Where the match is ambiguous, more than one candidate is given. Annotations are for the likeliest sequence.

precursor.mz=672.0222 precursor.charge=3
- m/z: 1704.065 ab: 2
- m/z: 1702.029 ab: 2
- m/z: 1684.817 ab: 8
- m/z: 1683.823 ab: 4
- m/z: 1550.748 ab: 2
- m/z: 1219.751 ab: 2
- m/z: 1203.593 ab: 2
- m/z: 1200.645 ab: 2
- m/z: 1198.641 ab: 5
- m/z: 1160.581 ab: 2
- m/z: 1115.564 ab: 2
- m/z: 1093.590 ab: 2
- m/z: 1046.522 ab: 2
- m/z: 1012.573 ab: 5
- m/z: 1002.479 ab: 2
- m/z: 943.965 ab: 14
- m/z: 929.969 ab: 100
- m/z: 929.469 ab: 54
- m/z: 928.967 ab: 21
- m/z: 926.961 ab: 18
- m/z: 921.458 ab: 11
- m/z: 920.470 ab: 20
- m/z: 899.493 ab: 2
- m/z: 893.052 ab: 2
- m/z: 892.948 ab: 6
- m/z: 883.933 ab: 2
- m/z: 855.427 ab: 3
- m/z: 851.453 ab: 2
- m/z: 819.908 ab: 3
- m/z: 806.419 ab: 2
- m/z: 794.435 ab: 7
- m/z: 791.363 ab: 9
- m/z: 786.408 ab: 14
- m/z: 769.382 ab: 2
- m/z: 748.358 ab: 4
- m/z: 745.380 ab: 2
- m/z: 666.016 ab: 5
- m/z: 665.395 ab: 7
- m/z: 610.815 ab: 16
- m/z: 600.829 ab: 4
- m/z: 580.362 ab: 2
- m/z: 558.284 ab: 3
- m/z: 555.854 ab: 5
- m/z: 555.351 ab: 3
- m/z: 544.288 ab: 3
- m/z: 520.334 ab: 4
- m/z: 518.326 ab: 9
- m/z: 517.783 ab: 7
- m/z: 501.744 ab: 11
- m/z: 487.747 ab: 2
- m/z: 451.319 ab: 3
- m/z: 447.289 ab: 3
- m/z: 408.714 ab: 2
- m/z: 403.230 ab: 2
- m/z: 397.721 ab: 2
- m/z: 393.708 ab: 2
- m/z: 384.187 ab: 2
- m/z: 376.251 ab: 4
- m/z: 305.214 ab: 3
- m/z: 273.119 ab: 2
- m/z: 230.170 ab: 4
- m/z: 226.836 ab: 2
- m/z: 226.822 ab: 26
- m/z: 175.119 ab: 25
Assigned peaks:
175.119,y1 +R
403.230,y3 +ID
786.408,y7
393.708,y7(2+)
899.493,y8 +I
1012.573,y9 +L
610.815,y11(2+) +GE(+21.98)
819.908,y15(2+)
376.251,b1 +(+304.21)-A
447.289,b2 +A
518.326,b3 +A
665.395,b4 +F
794.435,b5 +E
851.453,b6 +G
1002.479,b7 +E(+21.98)
1115.564,b8 +L
273.119,y2-17
769.382,y7-17
1203.593,y11-17
1550.748,y14-17
666.016,prec-18(3+)
384.187,internal PASQ
305.214,intact tag
Peptide call: (+304.21)-AAAFEGELIPASQIDR with a sodium ion in place of a proton (+21.982 Da); the site is not settled
Confidence in the match: fairly confident
Other contenders: none found

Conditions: Enzymatic digestion was performed using trypsin. Analysis was carried out on Orbitrap Fusion Lumos.